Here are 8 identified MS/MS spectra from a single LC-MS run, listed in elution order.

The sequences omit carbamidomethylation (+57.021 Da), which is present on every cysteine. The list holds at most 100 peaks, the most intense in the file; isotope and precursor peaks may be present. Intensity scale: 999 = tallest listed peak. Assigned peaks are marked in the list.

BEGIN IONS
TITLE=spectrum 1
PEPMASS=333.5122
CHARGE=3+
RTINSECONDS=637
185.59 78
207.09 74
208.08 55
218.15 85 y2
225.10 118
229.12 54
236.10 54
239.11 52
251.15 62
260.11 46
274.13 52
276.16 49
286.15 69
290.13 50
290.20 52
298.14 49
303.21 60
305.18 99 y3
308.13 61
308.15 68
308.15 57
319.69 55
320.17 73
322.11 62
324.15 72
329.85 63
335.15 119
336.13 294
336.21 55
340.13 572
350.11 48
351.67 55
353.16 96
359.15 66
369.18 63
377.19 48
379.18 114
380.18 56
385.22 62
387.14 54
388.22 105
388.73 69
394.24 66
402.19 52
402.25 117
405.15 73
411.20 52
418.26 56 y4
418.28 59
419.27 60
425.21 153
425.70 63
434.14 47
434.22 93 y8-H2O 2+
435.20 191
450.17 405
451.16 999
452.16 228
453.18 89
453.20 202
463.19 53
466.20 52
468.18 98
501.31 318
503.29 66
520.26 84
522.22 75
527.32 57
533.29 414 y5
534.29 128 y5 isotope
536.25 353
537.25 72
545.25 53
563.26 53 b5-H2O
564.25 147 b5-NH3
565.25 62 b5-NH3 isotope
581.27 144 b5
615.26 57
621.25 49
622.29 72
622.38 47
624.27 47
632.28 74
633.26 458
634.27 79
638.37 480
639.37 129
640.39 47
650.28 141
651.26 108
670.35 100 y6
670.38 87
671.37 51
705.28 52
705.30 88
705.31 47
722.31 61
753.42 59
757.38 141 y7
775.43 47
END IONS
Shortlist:
- IQSHDISAK | 0.90
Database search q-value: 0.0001

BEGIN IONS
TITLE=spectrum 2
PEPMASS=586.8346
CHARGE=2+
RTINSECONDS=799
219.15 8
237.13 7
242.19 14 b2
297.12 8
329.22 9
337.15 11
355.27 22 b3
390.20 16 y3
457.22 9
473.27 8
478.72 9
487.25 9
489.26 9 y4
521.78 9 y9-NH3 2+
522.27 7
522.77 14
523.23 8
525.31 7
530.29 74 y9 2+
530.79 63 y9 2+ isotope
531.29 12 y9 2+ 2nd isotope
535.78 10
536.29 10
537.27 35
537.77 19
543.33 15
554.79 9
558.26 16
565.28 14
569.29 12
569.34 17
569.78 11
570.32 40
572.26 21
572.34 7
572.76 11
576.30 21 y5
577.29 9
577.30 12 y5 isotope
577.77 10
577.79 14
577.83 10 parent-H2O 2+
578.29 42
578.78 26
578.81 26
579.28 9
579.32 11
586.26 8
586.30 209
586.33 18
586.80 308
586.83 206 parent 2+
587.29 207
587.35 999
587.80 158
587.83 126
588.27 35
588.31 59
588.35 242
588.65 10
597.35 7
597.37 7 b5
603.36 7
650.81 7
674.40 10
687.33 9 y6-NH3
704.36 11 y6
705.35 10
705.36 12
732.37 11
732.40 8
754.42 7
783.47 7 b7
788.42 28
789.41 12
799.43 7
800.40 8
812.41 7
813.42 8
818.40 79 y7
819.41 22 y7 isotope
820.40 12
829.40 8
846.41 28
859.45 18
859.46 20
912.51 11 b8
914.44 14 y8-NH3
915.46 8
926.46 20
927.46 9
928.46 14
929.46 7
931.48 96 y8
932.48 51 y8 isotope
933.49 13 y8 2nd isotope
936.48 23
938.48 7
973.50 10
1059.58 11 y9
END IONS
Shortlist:
- IKINQSVENK | 0.99
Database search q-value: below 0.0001
Further peaks fit a co-eluting peptide: SKINCPLSQK [z=2] - 329.22: b3 | 572.34: y5 | 732.37: y6 | 846.41: y7

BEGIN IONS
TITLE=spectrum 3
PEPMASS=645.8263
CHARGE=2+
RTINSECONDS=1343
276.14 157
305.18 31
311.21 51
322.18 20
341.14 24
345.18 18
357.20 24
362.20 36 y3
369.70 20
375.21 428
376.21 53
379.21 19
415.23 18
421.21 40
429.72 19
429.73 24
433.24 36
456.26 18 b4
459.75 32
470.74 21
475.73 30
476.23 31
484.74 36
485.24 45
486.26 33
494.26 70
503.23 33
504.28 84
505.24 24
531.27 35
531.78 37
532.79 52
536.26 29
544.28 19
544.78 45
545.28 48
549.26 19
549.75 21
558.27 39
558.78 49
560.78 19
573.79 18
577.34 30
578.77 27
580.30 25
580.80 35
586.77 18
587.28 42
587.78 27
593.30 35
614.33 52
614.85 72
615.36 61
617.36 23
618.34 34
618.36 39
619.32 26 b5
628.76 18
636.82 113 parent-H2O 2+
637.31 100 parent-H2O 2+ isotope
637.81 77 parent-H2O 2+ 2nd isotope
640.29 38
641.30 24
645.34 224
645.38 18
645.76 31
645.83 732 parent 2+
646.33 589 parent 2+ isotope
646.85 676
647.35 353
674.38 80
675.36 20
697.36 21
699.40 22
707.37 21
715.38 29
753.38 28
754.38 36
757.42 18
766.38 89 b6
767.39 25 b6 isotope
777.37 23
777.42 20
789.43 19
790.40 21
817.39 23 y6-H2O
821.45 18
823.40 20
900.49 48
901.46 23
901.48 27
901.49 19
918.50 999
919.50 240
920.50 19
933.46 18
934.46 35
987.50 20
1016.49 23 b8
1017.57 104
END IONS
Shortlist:
- LRADYFYSQK | 0.90
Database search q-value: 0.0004

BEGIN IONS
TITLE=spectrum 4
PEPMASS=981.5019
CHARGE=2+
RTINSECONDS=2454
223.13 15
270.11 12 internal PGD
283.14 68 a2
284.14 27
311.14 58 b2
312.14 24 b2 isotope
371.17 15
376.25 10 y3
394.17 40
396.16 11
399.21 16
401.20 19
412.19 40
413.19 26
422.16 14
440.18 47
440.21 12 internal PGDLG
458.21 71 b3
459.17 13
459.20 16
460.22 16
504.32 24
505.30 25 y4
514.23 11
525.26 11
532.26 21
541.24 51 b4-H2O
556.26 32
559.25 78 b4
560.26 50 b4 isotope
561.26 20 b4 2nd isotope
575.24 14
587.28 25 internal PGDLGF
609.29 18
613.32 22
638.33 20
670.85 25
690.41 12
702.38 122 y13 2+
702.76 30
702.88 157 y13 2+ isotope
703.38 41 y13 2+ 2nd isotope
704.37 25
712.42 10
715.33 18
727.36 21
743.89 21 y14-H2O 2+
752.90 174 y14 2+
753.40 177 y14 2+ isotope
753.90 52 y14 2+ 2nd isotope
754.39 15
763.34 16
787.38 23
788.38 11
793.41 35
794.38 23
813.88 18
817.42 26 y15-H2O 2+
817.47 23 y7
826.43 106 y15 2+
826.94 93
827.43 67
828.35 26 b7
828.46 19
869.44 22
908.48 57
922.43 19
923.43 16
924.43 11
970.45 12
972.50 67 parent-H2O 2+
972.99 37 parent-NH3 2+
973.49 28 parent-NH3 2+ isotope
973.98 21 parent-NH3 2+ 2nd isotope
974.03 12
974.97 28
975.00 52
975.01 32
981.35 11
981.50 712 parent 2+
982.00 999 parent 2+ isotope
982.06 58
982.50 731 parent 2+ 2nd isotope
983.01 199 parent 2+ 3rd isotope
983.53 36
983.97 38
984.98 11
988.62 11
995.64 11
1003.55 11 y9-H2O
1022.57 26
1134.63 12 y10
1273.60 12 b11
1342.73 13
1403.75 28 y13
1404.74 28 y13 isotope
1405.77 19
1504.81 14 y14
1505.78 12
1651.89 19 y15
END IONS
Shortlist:
- FYFTPGDLGFQAIETKK | 0.99
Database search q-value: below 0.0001

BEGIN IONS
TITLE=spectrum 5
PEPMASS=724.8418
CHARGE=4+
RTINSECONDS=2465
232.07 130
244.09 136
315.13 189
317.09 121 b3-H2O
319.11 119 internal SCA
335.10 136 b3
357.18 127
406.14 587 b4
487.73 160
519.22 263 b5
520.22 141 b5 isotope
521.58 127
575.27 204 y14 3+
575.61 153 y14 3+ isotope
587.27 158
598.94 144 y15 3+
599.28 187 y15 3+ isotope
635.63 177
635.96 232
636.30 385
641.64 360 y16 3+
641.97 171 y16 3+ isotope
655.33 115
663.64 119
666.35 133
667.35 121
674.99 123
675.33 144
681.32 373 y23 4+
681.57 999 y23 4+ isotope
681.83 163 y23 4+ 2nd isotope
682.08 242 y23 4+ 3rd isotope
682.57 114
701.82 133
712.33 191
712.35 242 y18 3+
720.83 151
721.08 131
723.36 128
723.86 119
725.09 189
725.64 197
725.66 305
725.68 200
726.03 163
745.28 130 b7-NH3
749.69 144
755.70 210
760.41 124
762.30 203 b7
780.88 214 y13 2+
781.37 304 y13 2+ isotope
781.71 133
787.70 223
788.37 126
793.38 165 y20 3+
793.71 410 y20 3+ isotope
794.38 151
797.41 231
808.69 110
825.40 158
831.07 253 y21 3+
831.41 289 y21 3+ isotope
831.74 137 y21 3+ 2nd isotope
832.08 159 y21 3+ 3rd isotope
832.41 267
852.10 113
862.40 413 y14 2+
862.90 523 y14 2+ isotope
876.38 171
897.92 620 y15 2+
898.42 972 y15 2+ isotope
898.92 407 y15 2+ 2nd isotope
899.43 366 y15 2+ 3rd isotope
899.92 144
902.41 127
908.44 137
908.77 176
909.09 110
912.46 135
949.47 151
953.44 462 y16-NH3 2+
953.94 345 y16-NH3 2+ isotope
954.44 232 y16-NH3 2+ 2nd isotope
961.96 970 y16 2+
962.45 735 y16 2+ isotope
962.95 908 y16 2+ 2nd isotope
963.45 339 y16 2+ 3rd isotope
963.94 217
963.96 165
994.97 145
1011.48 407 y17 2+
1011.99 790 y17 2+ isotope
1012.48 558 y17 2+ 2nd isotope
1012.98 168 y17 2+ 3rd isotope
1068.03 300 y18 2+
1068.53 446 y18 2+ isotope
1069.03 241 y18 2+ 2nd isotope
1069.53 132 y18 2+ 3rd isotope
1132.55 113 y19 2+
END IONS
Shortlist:
- SSCAINELVQAYDDHFSAELNQTKR | 0.90
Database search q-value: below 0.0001

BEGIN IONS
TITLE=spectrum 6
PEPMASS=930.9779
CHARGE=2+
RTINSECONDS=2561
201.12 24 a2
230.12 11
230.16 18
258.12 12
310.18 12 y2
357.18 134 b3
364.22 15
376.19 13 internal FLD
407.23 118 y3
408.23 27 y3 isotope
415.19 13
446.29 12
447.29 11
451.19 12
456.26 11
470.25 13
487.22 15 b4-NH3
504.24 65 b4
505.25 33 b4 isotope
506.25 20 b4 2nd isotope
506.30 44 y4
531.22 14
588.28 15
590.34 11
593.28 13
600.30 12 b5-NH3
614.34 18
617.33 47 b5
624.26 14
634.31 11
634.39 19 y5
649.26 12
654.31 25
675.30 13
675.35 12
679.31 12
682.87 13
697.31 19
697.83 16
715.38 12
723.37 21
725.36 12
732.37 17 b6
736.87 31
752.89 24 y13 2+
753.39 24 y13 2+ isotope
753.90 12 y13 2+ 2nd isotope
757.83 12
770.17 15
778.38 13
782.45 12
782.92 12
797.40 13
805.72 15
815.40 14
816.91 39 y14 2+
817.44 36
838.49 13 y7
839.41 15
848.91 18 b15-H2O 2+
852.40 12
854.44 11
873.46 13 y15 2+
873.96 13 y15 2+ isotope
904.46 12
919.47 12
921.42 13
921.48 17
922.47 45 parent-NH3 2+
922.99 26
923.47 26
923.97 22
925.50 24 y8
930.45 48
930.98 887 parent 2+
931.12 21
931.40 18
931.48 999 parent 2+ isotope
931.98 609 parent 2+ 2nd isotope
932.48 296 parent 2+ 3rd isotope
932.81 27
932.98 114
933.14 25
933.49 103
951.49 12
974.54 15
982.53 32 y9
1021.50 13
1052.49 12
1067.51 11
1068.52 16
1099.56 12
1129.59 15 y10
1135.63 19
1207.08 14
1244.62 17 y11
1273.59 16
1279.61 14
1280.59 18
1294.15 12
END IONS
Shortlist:
- DLQFLDFGSGFKVPYK | 0.99
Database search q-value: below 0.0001

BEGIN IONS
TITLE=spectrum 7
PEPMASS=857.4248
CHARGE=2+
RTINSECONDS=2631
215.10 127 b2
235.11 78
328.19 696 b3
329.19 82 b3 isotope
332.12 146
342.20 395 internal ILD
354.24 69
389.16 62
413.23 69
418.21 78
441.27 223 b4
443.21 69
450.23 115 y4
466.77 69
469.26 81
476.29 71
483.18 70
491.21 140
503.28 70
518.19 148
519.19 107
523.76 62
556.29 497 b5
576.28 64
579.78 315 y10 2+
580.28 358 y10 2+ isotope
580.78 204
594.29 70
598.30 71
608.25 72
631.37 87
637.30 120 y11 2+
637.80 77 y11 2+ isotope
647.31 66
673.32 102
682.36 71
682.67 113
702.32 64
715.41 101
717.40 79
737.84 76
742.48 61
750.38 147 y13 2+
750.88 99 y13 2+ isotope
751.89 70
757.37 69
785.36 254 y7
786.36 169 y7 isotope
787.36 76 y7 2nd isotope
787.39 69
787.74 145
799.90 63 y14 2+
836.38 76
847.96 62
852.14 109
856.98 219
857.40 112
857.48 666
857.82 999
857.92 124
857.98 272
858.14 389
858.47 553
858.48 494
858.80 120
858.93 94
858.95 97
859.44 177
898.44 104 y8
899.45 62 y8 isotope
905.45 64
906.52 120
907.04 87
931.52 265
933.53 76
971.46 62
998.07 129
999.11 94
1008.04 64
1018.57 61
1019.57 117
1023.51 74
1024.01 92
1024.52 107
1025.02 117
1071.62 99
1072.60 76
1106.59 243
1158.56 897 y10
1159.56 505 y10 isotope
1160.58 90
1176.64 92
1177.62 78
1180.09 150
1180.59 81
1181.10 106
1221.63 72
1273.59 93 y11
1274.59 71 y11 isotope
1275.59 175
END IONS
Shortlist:
- DVILDPYLGMFSTSR | 0.99
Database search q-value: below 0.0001

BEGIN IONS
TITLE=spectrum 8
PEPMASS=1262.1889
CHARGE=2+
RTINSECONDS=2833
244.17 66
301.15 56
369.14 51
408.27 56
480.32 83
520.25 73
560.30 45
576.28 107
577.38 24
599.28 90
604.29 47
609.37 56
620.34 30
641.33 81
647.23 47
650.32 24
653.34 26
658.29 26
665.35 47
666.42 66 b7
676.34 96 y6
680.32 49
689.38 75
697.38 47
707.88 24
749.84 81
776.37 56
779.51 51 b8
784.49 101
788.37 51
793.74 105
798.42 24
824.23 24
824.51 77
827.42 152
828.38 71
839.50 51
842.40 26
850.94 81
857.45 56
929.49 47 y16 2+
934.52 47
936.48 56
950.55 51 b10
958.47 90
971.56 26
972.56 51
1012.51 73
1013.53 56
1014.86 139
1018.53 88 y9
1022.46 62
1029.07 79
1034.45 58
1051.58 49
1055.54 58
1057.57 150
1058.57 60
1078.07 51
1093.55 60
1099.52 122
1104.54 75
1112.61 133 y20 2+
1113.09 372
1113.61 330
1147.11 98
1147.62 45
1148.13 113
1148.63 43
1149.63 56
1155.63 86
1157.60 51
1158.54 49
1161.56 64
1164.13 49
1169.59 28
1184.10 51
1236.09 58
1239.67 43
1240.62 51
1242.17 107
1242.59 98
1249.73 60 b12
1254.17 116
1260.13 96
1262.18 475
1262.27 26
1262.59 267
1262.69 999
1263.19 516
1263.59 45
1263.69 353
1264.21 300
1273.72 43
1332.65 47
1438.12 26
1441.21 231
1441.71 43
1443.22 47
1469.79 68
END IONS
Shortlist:
- LSVPVGLINGWIQQTLQFNNPGK | 0.90
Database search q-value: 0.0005

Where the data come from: Sample organism: Flavobacterium sp. F52. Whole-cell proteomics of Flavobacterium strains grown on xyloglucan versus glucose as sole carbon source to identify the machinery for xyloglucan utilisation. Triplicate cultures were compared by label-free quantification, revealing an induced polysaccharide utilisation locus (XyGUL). The sample: strain: DSM2064 (UW101); material: whole cells; medium: minimal A medium with glucose. Enzyme: trypsin. Recorded on Orbitrap Fusion.